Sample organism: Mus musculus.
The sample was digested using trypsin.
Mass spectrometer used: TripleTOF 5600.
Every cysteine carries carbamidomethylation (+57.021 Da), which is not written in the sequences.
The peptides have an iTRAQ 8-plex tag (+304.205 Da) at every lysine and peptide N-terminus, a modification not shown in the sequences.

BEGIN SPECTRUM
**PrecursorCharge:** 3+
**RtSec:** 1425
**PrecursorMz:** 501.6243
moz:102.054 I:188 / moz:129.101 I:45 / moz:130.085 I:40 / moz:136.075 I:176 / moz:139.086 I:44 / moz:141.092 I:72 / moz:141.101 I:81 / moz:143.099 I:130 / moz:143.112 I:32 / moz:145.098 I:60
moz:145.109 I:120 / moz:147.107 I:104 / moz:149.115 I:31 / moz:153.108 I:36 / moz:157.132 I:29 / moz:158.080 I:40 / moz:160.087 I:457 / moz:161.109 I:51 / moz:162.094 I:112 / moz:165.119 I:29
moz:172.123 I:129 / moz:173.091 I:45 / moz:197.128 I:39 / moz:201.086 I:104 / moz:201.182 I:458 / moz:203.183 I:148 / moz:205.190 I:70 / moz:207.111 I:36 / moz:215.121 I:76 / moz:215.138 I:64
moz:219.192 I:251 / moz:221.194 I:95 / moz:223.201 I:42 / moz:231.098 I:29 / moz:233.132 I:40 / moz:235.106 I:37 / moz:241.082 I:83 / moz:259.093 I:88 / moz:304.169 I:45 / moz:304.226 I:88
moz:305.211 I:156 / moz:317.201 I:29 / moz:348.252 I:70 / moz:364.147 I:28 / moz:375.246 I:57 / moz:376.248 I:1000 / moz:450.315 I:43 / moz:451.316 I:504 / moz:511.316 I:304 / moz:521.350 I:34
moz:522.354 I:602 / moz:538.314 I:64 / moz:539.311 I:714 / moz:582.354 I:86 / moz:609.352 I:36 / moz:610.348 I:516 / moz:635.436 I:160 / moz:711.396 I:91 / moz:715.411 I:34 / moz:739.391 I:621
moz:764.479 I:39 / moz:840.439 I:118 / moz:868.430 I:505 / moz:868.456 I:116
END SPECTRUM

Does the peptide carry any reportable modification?
No, nothing to report.

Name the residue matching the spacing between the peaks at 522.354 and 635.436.
The step is 113.082; leucine or isoleucine (L/I) has residue mass 113.084 and matches it.

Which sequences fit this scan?
AYAEELAK
Match confidence: very high, 99%

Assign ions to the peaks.
m/z 376.248: b1
m/z 539.311: b2
m/z 739.391: b4
m/z 522.354: y2
m/z 610.348: b3
m/z 868.430: b5
m/z 451.316: y1
m/z 511.316: a2
m/z 102.054: imm. E
m/z 136.075: imm. Y
m/z 635.436: y3
m/z 305.211: whole tag
m/z 840.439: a5
m/z 201.086: internal-AE
m/z 711.396: a4
m/z 259.093: internal-EE
m/z 582.354: a3
m/z 241.082: internal-EE-H2O
m/z 348.252: a1
m/z 173.091: internal-AE-CO
m/z 764.479: y4
m/z 235.106: internal-YA
m/z 207.111: internal-YA-CO
m/z 231.098: internal-EE-CO
m/z 364.147: internal-YAE